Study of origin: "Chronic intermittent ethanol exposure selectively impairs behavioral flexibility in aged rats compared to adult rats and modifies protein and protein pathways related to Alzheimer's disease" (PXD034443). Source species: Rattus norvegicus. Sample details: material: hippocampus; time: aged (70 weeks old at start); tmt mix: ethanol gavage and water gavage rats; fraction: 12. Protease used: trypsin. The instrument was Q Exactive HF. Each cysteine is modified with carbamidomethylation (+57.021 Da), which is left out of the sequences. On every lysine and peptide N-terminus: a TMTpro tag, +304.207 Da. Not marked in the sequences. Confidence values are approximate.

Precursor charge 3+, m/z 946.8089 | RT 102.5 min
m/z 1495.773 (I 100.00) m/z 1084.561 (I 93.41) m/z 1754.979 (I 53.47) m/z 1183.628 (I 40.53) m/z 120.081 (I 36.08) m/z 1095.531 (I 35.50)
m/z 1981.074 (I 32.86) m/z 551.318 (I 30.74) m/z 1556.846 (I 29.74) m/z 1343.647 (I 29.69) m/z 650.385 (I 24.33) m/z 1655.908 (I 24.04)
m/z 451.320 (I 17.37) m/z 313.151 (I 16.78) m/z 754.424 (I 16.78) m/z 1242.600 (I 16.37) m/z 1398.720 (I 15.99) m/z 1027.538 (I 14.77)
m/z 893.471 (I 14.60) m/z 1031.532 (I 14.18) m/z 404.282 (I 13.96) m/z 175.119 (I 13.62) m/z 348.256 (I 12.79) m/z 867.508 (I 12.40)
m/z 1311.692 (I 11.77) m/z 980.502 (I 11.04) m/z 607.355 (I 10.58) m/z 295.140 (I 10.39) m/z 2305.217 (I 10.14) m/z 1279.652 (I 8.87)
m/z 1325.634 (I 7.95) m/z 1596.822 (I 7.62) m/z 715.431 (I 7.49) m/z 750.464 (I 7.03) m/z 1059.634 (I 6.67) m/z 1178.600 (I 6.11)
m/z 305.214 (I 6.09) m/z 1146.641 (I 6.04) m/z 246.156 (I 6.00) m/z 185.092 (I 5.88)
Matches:
1. VM(ox)VENSDFTPSQVGCLFTFLAR (prob. 0.99)
Elemental formula: C120[13C]7H197N29[15N]2O38S2 | Monoisotopic mass: 2837.4053 Da | Precursor error: -0.1 ppm | Intensity explained: 76% | Cleavages seen: 18 of 21 | Neutral mass: 2837.405 Da
Ions assigned: F immonium 120.081, y1 175.119, PS internal 185.092, y2 246.156, PSQ-H2O internal 295.140, whole tag 305.214, PSQ internal 313.151, b1 404.282, b2 551.318, y5 607.355, b3 650.385, b4-CH4SO 715.431, y6 754.424, y7 867.508, b5 893.471, b6 980.502, y8 1027.538, b7-CH4SO 1031.532, y9 1084.561, b7 1095.531, b8-CH4SO 1178.600, y10 1183.628, b8 1242.600, b9-CH4SO 1279.652, y11 1311.692, b9-H2O 1325.634, b9 1343.647, y12 1398.720, y13 1495.773, y14 1596.822